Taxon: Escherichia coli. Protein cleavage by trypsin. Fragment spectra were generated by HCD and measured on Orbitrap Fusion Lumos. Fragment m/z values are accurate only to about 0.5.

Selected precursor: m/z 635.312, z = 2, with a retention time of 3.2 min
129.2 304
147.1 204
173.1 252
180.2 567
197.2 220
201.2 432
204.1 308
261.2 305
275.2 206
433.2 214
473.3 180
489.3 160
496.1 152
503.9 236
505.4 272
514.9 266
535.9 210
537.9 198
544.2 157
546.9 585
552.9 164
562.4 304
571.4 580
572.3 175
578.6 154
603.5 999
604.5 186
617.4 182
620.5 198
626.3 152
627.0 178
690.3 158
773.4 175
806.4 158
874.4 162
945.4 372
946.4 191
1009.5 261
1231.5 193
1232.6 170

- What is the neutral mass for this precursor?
  It comes to 1268.609 Da, via (m/z − 1.00728) × 2.

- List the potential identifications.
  {"LM(ox)ATM(ox)KEASAGK": "high"}

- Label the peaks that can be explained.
  129.2  y1-H2O
147.1  y1
204.1  y2
261.2  b2
275.2  y3
433.2  b4 or y5
505.4  y10(2+)
562.4  y6
626.3  parent-H2O(2+)
690.3  y7 or b6-H2O
1009.5  y10

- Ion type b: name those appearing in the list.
  b2.

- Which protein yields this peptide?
  Large ribosomal subunit protein uL10 (rplJ, P0A7J5), residues 139 to 150.

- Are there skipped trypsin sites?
  The number of missed sites is 1: after K6.